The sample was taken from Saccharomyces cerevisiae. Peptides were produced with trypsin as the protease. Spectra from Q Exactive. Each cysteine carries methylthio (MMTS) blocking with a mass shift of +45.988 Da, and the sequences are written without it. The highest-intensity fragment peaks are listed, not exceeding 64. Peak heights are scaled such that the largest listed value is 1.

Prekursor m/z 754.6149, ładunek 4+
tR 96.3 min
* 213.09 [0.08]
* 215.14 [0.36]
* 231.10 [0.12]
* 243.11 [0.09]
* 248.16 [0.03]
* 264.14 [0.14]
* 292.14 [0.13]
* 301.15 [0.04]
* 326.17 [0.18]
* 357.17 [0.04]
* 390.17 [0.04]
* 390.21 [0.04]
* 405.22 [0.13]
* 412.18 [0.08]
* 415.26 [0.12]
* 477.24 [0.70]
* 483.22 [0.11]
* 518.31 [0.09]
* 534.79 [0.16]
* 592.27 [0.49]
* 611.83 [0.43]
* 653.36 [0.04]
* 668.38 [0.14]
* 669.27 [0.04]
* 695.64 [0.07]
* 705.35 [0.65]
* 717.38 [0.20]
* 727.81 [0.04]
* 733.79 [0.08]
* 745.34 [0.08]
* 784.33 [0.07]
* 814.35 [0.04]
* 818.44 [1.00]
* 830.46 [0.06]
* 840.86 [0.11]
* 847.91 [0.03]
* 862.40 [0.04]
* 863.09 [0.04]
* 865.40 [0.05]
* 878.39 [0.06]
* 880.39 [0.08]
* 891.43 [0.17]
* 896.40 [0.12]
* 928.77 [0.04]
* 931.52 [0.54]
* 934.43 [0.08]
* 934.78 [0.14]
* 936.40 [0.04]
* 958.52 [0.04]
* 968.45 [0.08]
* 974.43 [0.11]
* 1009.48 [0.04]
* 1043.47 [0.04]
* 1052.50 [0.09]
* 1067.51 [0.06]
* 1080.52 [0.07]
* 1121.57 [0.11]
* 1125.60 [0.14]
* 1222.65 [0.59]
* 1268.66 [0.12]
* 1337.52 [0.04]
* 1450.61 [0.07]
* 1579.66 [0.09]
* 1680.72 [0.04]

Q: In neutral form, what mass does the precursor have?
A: 3014.430 Da; that is (m/z − 1.00728) times 4.

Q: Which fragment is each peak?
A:
390.21: y4
477.24: y5
592.27: y6
705.35: y7
818.44: y8
931.52: y9
534.79: y10 2+
1125.60: y11
1222.65: y12
611.83: y12 2+
668.38: y13 2+
847.91: y16 2+
891.43: y17 2+
1067.51: y20 2+
934.43: y26 3+
215.14: b2
1680.72: b15
840.86: b15 2+
974.43: b18 2+
695.64: b19 3+
326.17: b3-H2O
865.40: b8-NH3
213.09: internal TE-H2O
231.10: internal TE
292.14: internal PGH
405.22: internal LPGH
518.31: internal PGHLL

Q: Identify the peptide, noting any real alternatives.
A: LTESTVNHTNHSDDELPGHLLLDSGASR - 99%

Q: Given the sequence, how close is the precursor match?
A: The calculated value is m/z 754.6155, and the resulting error is -0.8 ppm.